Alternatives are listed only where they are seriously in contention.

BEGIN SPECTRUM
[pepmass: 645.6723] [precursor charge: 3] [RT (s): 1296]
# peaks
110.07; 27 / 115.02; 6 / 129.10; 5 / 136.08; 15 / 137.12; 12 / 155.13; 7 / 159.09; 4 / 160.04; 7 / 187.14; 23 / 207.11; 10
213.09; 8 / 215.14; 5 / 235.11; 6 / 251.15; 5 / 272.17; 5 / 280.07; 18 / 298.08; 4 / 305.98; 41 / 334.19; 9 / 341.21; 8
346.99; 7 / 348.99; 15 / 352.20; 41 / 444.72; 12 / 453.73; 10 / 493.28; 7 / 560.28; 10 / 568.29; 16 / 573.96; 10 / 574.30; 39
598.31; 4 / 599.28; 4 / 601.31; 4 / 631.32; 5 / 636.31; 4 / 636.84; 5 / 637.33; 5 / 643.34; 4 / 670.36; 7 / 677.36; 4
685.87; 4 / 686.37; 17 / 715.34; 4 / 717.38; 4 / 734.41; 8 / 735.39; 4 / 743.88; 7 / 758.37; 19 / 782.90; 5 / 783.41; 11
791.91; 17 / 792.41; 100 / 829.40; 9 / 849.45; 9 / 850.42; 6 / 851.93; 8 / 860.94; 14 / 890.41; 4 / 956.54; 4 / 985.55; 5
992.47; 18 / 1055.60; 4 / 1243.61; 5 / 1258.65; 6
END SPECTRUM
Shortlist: {"TLHPDLGTDK(+8.01)DK(+8.01)EQWK(+8.01)": "firm"}
Calculated mass: 1933.9960 Da | Protein: L-lactate dehydrogenase A chain (LDHA, P00338) | Position in protein: 213-228 | Species: Homo sapiens | Measured neutral mass: 1933.995 Da | Order not fixed by the main ion series: T1-L2, G7-D9, E13-Q14
Fragment matches: 110.07: imm(H), 137.12: y1-H2O, 155.13: y1, 159.09: imm(W), 187.14: a2, 213.09: internal PD, 215.14: b2, 251.15: internal LH, 334.19: b3-H2O, 341.21: y2, 352.20: b3, 493.28: y7²⁺, 574.30: y14³⁺, 598.31: y4, 601.31: b11²⁺, 677.36: b6, 686.37: y11²⁺, 717.38: y5-NH3, 734.41: y5, 743.88: y12²⁺, 783.41: y13-H2O²⁺, 792.41: y13²⁺, 849.45: y6, 851.93: y14-H2O²⁺, 860.94: y14²⁺, 985.55: y7, 1258.65: y10

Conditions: The sample comes from Homo sapiens. Sample conditions: strain: PC-3; material: cells; extract: streptavidin pull-down of APEX-biotinylated proteins; silac mix: light empty-vector APEX control and heavy APEX-G3BP1. Cleavage enzyme: trypsin. Data were collected with HCD fragmentation on Orbitrap Fusion Lumos.